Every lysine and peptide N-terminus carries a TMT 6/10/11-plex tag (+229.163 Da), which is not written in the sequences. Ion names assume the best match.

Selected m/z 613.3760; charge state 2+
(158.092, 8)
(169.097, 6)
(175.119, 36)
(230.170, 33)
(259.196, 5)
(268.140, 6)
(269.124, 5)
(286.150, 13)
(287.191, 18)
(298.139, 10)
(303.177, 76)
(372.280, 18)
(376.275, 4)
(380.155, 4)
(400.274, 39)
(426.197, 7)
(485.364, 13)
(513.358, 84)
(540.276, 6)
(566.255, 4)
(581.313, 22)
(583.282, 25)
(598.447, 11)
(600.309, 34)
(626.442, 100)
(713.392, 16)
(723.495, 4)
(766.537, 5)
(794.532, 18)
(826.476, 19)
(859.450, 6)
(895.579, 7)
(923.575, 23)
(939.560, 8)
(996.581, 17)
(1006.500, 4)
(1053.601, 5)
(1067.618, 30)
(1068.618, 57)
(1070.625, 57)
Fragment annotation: y1-NH3 at 158.09, internal-PA at 169.10, y1 at 175.12, tag ion at 230.17, a1 at 259.20, y2-NH3 at 286.15, b1 at 287.19, internal-PAE at 298.14, y2 at 303.18, a2 at 372.28, b2 at 400.27, internal-PAEQ at 426.20, a3 at 485.36, b3 at 513.36, y5-NH3 at 583.28, a4 at 598.45, y5 at 600.31, b4 at 626.44, y6 at 713.39, b5 at 723.50, a6 at 766.54, b6 at 794.53, y7 at 826.48, a7 at 895.58, b7 at 923.58, y8 at 939.56
Assignment: GLLLPAEQR (near certain, 99%)
Mods: only the fixed ones; Elemental formula: C52[13C]4H97N14[15N]O15; Theoretical neutral mass: 1224.7393 Da; Matched intensity: 74%; Species: Drosophila melanogaster; Precursor neutral mass: 1224.737 Da; Order not fixed by the main ion series: none

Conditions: The sample derives from Drosophila melanogaster. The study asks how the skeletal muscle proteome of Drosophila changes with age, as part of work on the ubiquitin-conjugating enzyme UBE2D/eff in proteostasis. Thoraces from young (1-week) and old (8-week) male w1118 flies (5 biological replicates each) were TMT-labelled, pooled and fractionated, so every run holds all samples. Thoraces (50 per sample) homogenised in 8 M urea, LysC/trypsin digestion, TMT 10-plex labelling, pooled, basic pH reverse-phase fractionation, acidic pH C18 nanoLC-MS/MS on Orbitrap Fusion, data-dependent HCD. Recorded for this sample: run type: fraction series; strain: w1118; material: thorax (skeletal muscle), male; mixed conditions: age 1 week and 8 weeks; fraction: 3. The proteins were cleaved with trypsin. Acquired on Orbitrap Fusion with HCD.